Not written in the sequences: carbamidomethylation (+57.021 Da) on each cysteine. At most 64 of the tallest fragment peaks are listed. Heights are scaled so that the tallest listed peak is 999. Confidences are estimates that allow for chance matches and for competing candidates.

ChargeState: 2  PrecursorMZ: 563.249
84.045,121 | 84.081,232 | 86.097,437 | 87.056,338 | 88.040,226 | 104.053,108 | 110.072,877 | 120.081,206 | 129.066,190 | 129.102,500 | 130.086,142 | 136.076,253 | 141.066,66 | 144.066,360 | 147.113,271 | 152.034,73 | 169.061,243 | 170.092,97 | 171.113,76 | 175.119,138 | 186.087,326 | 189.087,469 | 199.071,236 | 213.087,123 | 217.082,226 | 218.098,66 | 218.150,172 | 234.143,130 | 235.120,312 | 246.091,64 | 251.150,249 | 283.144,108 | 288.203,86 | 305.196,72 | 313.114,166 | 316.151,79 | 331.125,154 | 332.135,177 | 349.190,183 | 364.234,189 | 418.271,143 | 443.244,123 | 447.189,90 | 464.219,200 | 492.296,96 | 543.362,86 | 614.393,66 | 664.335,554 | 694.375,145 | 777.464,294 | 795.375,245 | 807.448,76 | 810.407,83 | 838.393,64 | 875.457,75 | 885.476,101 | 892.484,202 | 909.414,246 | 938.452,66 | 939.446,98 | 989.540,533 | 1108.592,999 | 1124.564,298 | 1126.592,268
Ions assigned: y6 = 664.335, y1-H2O = 129.102, a2 = 189.087, imm(N) = 87.056, y1 = 147.113, y8 = 909.414, y7 = 795.375, b2-H2O = 199.071, imm(K-NH3) = 84.081, b2 = 217.082, a1 = 88.040, y4 = 464.219, y3 = 349.190, y2 = 218.150, b3-H2O = 313.114, b3 = 331.125, y1-NH3 = 130.086, imm(M) = 104.053, y4-NH3 = 447.189, int. TVD = 316.151
Ranking:
1. DTNMTVDMAK (prob. 0.99)
Modifications: none
Theoretical neutral mass: 1124.4842 Da
Bond coverage: 7 of 9
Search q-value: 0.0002
Protein's organism: Nematostella vectensis
Observed mass: 1124.483 Da

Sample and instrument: Sampled organism(s): Nematostella vectensis. Peptides were generated by digestion with trypsin. What were the spectra measured on? Q Exactive. Peaks come from MaxQuant's processed lists, in which most multiply charged fragments are given as 1+.